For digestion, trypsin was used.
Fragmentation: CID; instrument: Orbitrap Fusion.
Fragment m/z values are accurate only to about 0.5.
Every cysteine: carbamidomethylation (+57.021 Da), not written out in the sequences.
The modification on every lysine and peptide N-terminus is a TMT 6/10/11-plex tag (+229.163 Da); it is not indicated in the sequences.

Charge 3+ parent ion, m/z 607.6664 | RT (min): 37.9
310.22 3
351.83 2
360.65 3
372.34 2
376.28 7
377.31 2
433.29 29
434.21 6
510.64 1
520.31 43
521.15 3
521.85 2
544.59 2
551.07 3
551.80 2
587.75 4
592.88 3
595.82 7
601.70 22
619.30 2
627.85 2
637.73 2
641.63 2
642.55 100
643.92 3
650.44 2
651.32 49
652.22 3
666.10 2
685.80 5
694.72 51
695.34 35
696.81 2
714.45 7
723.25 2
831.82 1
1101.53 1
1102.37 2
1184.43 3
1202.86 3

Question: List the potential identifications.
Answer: FLFYDGETVSGK (0.99)

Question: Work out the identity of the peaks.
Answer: 642.55 = b9-H2O++, 694.72 = b10++, 651.32 = b9++, 520.31 = y3+, 433.29 = y2+, 376.28 = y1+, 434.21 = y2+ iso1, 685.80 = b10-H2O++, 521.15 = y3+ iso1, 360.65 = y5++, 310.22 = y4++, 1101.53 = b7+

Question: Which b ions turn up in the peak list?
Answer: b7, b9 and b10.

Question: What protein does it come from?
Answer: Vacuolar protein sorting-associated protein 26B (VPS26B, Q4G0F5), residues 38 to 49.

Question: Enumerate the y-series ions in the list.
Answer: y1, y2, y3, y4 and y5.

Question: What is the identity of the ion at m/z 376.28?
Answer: The signal at m/z 376.28 corresponds to y1+, namely the last residue (K), charge 1+.